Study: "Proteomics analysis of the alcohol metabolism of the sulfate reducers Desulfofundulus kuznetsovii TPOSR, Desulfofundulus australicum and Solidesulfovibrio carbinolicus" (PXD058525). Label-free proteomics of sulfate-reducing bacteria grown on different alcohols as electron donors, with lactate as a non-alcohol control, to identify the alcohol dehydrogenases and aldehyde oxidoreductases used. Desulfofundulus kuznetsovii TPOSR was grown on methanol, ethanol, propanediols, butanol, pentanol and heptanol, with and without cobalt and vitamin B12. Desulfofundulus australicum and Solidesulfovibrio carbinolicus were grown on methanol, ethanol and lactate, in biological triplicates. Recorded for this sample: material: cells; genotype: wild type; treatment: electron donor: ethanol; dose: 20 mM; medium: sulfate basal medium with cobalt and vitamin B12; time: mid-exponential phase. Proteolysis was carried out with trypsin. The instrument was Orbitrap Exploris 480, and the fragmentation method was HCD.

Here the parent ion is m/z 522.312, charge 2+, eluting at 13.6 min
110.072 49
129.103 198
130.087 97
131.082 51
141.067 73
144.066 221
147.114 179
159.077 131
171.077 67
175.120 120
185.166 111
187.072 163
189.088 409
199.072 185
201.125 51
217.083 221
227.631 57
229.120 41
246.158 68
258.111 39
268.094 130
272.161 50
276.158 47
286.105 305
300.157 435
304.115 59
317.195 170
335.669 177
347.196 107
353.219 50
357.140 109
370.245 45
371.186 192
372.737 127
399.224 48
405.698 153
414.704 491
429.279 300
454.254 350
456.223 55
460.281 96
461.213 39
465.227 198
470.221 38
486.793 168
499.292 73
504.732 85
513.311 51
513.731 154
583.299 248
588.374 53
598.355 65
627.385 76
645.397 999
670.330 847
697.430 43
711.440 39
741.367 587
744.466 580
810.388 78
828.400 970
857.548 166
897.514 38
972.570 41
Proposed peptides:
- ADLVGKIAEK (prob. 0.99)
PTMs: none
Share of listed intensity explained: 36%
Backbone bonds with an ion: 9 of 9
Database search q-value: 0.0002
From protein: HU family DNA-binding protein (C3Y92_09870, A0A4P6HJW9)
Protein positions: 4-13
Neutral mass: 1042.609 Da
Order not fixed by the main ion series: none
Fragment matches:
y1-H2O 129.103
y1-NH3 130.087
y1 147.114
a2 159.077
b2 187.072
a3 272.161
y2 276.158
b3 300.157
y3 347.196
internal GKIA 370.245
y7(2+) 372.737
b4 399.224
y8(2+) 429.279
y4 460.281
y9(2+) 486.793
precursor-H2O(2+) 513.311
y5 588.374
y6-H2O 627.385
y6 645.397
b7 697.430
y7 744.466
y8 857.548
b9 897.514
y9 972.570